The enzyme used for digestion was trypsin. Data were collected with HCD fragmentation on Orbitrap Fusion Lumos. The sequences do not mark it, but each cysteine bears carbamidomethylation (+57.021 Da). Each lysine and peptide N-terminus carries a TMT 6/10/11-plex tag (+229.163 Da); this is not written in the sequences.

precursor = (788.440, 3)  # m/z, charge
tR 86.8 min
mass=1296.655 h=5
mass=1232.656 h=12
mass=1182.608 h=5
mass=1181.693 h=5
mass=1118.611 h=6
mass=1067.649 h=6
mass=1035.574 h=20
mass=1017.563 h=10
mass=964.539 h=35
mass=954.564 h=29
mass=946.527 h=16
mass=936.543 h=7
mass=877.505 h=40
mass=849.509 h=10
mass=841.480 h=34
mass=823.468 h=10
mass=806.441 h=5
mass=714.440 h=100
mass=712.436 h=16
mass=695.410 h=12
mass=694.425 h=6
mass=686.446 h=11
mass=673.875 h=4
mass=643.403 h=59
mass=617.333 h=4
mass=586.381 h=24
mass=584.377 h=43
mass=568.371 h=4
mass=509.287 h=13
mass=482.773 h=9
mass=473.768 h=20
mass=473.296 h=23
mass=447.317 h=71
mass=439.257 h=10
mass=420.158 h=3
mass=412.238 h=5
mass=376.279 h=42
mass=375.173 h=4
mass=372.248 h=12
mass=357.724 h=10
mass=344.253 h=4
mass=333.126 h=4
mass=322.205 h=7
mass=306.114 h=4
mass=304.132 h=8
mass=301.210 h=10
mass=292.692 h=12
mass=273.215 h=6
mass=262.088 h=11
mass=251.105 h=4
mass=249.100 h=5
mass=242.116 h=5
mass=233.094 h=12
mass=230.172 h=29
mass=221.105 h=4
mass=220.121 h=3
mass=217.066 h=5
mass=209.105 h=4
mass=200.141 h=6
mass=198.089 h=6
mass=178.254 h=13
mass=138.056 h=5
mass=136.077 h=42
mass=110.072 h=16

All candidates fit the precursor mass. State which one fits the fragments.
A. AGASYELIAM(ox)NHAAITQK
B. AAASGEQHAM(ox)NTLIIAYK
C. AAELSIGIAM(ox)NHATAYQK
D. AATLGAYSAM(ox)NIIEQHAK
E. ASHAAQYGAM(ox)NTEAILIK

Candidate D.

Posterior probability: 99%
Fragment ions: 376.279 (y1), 447.317 (y2), 584.377 (y3), 292.692 (y3^2), 712.436 (y4), 841.480 (y5), 954.564 (y6), 1067.649 (y7), 1181.693 (y8), 301.210 (b1), 372.248 (b2), 473.296 (b3), 586.381 (b4), 643.403 (b5), 714.440 (b6), 877.505 (b7), 964.539 (b8), 1035.574 (b9), 1182.608 (b10), 1296.655 (b11), 694.425 (y4-H2O), 695.410 (y4-NH3), 823.468 (y5-H2O), 412.238 (y5-H2O^2), 568.371 (b4-H2O), 946.527 (b8-H2O), 1017.563 (b9-H2O), 1118.611 (b10-CH4SO), 1232.656 (b11-CH4SO), 273.215 (a1), 344.253 (a2), 686.446 (a6), 849.509 (a7), 936.543 (a8), 209.105 (int HA), 233.094 (int YS-H2O), 251.105 (int YS), 262.088 (int M(ox)N), 306.114 (int SAM(ox)), 333.126 (int AM(ox)N), 375.173 (int M(ox)NI), 420.158 (int SAM(ox)N), 110.072 (immonium H), 136.077 (immonium Y), 230.172 (cleaved tag)